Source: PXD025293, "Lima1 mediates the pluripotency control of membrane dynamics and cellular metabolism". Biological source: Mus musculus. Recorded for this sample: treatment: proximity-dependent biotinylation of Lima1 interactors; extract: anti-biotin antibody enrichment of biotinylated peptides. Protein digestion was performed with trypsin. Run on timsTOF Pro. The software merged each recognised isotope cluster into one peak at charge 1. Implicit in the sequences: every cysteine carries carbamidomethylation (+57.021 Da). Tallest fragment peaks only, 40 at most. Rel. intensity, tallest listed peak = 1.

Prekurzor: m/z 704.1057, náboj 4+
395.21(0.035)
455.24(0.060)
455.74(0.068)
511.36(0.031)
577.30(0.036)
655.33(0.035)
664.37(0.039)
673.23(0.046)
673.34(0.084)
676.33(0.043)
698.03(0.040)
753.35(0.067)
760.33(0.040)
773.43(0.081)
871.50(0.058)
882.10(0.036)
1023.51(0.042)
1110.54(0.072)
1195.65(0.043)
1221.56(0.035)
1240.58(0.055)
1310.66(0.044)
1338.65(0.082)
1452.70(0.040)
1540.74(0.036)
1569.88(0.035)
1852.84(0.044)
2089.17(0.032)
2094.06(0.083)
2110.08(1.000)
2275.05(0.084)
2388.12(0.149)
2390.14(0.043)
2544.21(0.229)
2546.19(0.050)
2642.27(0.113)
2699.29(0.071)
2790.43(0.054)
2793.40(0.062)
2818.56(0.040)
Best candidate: IGVGVIDGHIYAVGGSHGCIHHSSVER
Match probability: 90%
PTMs: only the fixed ones | Molecular formula: C121H189N39O37S | Calculated mass: 2812.3827 Da | Precursor mass error: +3.9 ppm | Explained intensity: 19% | Backbone bonds with an ion: 7 of 26 | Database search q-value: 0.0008 | Observed mass: 2812.394 Da
Matched peaks:
ion	m/z
y24	2544.21
y22	2388.12
y21	2275.05
y17	1852.84
b12	1195.65
y14 2+	760.33
y5	577.30